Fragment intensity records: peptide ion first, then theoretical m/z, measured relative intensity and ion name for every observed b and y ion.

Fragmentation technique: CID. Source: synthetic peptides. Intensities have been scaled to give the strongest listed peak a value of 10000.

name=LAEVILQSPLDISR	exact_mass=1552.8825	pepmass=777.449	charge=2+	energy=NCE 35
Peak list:
262.15 917 = y(2) / 314.17 552 = b(3) / 375.24 565 = y(3) / 394.22 10 = y(7)^2
413.24 1500 = b(4) / 458.25 51 = y(8)^2 / 490.26 587 = y(4) / 514.79 63 = y(9)^2
526.32 3535 = b(5) / 571.33 129 = y(10)^2 / 603.35 229 = y(5) / 620.87 238 = y(11)^2
639.41 3591 = b(6) / 685.39 484 = y(12)^2 / 700.40 5918 = y(6) / 720.91 265 = y(13)^2
767.47 2673 = b(7) / 787.43 10000 = y(7) / 854.50 2351 = b(8) / 915.49 4629 = y(8)
951.55 69 = b(9) / 1028.57 5913 = y(9) / 1064.64 261 = b(10) / 1141.66 2189 = y(10)
1179.66 674 = b(11) / 1240.73 410 = y(11) / 1292.75 1686 = b(12) / 1369.77 54 = y(12)
1379.78 356 = b(13)
$$$$

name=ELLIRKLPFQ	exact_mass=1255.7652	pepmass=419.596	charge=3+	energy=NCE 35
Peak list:
147.08 4338 = y(1) / 243.13 201 = b(2) / 294.14 563 = y(2) / 313.21 83 = b(5)^2
316.69 89 = y(5)^2 / 377.25 138 = b(6)^2 / 391.20 2222 = y(3) / 394.74 5015 = y(6)^2
433.79 49 = b(7)^2 / 451.28 6099 = y(7)^2 / 469.30 6 = b(4) / 482.32 29 = b(8)^2
504.28 500 = y(4) / 507.83 2305 = y(8)^2 / 555.86 10000 = b(9)^2 / 564.37 199 = y(9)^2
625.40 21 = b(5) / 632.38 326 = y(5) / 753.50 45 = b(6) / 866.58 7 = b(7)
$$$$

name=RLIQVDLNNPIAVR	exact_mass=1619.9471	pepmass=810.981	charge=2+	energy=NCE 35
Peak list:
270.19 16 = b(2) / 274.19 48 = y(2) / 345.22 183 = y(3) / 383.28 235 = b(3)
392.23 12 = y(7)^2 / 458.31 113 = y(4) / 476.78 128 = b(8)^2 / 506.28 59 = y(9)^2
511.34 447 = b(4) / 533.80 799 = b(9)^2 / 555.36 740 = y(5) / 582.33 709 = b(10)^2
610.40 568 = b(5) / 638.87 234 = b(11)^2 / 669.40 360 = y(6) / 674.39 291 = b(12)^2
676.39 140 = y(12)^2 / 723.92 189 = b(13)^2 / 725.43 9438 = b(6) / 783.45 1256 = y(7)
838.51 557 = b(7) / 896.53 10000 = y(8) / 952.56 555 = b(8) / 1011.56 1083 = y(9)
1066.60 1904 = b(9) / 1110.63 539 = y(10) / 1163.65 64 = b(10) / 1238.69 513 = y(11)
1276.74 555 = b(11) / 1347.77 577 = b(12) / 1351.77 504 = y(12) / 1446.84 1505 = b(13)
1464.85 823 = y(13)
$$$$

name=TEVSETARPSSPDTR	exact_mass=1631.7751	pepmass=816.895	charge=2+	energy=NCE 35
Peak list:
231.10 20 = b(2) / 276.17 3782 = y(2) / 330.17 70 = b(3) / 417.20 29 = b(4)
486.24 13 = b(9)^2 / 488.25 67 = y(4) / 544.28 533 = y(10)^2 / 546.24 61 = b(5)
575.28 97 = y(5) / 647.29 35 = b(6) / 652.32 77 = y(12)^2 / 662.31 18 = y(6)
701.85 1335 = y(13)^2 / 718.33 56 = b(7) / 759.36 1259 = y(7) / 874.43 804 = b(8)
915.46 46 = y(8) / 986.50 33 = y(9) / 1058.51 138 = b(10) / 1087.55 16 = y(10)
1145.54 254 = b(11) / 1216.59 19 = y(11) / 1242.60 8 = b(12) / 1303.62 7 = y(12)
1357.62 10000 = b(13) / 1402.69 15 = y(13) / 1458.67 146 = b(14)
$$$$

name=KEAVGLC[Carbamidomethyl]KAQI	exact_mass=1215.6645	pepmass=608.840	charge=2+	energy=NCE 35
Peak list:
243.14 1088 = b(5)^2 / 258.14 2183 = b(2) / 260.16 706 = y(2) / 310.17 89 = y(5)^2
329.18 1022 = b(3) / 331.20 840 = y(3) / 395.22 82 = y(7)^2 / 428.25 3562 = b(4)
443.74 103 = b(8)^2 / 444.75 279 = y(8)^2 / 459.29 1787 = y(4) / 479.26 991 = b(9)^2
480.27 133 = y(9)^2 / 485.27 1555 = b(5) / 543.29 10000 = b(10)^2 / 544.79 380 = y(10)^2
598.36 3281 = b(6) / 619.32 2649 = y(5) / 732.41 1228 = y(6) / 758.39 2133 = b(7)
789.43 8374 = y(7) / 886.48 2859 = b(8) / 888.50 2517 = y(8) / 957.52 2983 = b(9)
959.53 3970 = y(9) / 1085.58 81 = b(10) / 1088.58 2837 = y(10)
$$$$

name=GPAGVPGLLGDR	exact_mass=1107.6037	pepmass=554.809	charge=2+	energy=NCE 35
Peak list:
155.08 2 = b(2) / 175.12 46 = y(1) / 226.12 193 = b(3) / 283.14 210 = b(4)
290.15 17 = y(2) / 347.17 160 = y(3) / 364.21 887 = y(7)^2 / 382.21 4297 = b(5)
413.74 14 = y(8)^2 / 442.25 11 = y(9)^2 / 460.25 199 = y(4) / 477.77 26 = y(10)^2
479.26 97 = b(6) / 526.30 39 = y(11)^2 / 536.28 36 = b(7) / 573.34 39 = y(5)
630.36 145 = y(6) / 649.37 137 = b(8) / 727.41 10000 = y(7) / 762.45 166 = b(9)
819.47 23 = b(10) / 826.48 211 = y(8) / 883.50 456 = y(9) / 934.50 85 = b(11)
954.54 179 = y(10)
$$$$

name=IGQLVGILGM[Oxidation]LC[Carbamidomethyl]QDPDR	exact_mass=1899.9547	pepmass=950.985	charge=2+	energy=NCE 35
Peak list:
290.15 30 = y(2) / 299.17 312 = b(3) / 387.20 2107 = y(3) / 412.26 413 = b(4)
502.23 1172 = y(4) / 511.32 955 = b(5) / 554.23 55 = y(9)^2 / 568.35 427 = b(6)
610.77 64 = y(10)^2 / 630.28 862 = y(5) / 667.32 39 = y(11)^2 / 681.43 1422 = b(7)
695.83 281 = y(12)^2 / 745.36 212 = y(13)^2 / 790.31 2698 = y(6) / 794.51 2778 = b(8)
801.90 398 = y(14)^2 / 851.53 729 = b(9) / 865.93 272 = y(15)^2 / 894.44 156 = y(16)^2
903.40 1760 = y(7) / 998.57 1046 = b(10) / 1050.43 1389 = y(8) / 1107.46 10000 = y(9)
1111.65 1567 = b(11) / 1220.54 5557 = y(10) / 1271.69 822 = b(12) / 1333.62 997 = y(11)
1390.65 7314 = y(12) / 1399.74 1624 = b(13) / 1489.71 1274 = y(13) / 1514.77 2502 = b(14)
1602.80 198 = y(14) / 1611.82 5 = b(15) / 1726.85 536 = b(16) / 1787.88 8 = y(16)
$$$$

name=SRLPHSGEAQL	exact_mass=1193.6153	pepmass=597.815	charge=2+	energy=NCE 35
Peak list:
244.14 529 = b(2) / 260.16 476 = y(2) / 296.17 33 = b(5)^2 / 331.20 215 = y(3)
357.22 633 = b(3) / 419.71 47 = y(8)^2 / 454.28 202 = b(4) / 460.24 223 = y(4)
468.24 1863 = b(9)^2 / 476.25 104 = y(9)^2 / 517.26 919 = y(5) / 532.27 10000 = b(10)^2
554.30 1241 = y(10)^2 / 591.34 1787 = b(5) / 604.29 43 = y(6) / 678.37 750 = b(6)
735.39 299 = b(7) / 741.35 54 = y(7) / 838.41 632 = y(8) / 864.43 558 = b(8)
935.47 1034 = b(9) / 951.49 335 = y(9) / 1063.53 262 = b(10) / 1107.59 29 = y(10)
$$$$

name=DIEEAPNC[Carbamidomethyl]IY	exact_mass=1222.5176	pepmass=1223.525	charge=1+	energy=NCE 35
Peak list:
358.16 4 = b(3) / 455.20 180 = y(3) / 487.20 153 = b(4) / 558.24 374 = b(5)
569.24 39 = y(4) / 655.29 65 = b(6) / 666.29 10000 = y(5) / 737.33 2849 = y(6)
769.34 209 = b(7) / 866.37 1013 = y(7) / 929.37 1783 = b(8) / 995.41 1078 = y(8)
1042.45 9351 = b(9) / 1108.50 117 = y(9)
$$$$